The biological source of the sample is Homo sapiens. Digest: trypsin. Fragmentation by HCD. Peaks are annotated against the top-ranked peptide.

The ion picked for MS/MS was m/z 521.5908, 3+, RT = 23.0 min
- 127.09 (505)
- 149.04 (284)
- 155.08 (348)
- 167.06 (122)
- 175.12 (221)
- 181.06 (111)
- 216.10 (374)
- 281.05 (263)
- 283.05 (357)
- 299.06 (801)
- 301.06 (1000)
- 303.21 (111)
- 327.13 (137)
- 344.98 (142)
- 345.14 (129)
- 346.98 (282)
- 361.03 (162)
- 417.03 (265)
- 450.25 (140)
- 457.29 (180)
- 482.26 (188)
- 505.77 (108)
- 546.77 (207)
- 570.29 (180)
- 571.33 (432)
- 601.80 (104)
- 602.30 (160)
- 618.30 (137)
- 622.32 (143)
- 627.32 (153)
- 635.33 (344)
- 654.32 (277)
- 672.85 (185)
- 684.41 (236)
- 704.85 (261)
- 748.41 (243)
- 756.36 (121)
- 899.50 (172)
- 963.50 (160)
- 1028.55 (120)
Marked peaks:
mz,ion
175.12,y1
303.21,y2
450.25,y3
635.33,y5
748.41,y6
963.50,y8
482.26,y8^2
546.77,y9^2
654.32,y11^2
704.85,y12^2
155.08,b2
457.29,y4-CH4SO
571.33,y5-CH4SO
618.30,y5-NH3
684.41,y6-CH4SO
899.50,y8-CH4SO
1028.55,y9-CH4SO
601.80,y10-H2O^2
602.30,y10-NH3^2
622.32,y11-CH4SO^2
672.85,y12-CH4SO^2
127.09,a2
327.13,int SQE-H2O
345.14,int SQE
Peptide call: GPTSQESQLNAM[+15.9949]KR (99%)
Modifications: oxidation on M12; Molecular formula: C62H107N21O24S; Monoisotopic mass: 1561.7519 Da; Precursor mass error: -0.8 ppm; Bond coverage: 9 of 13; Measured neutral mass: 1561.751 Da; Order not shown by the fragments: G1-P2, S4-Q5, S7-Q8, N10-A11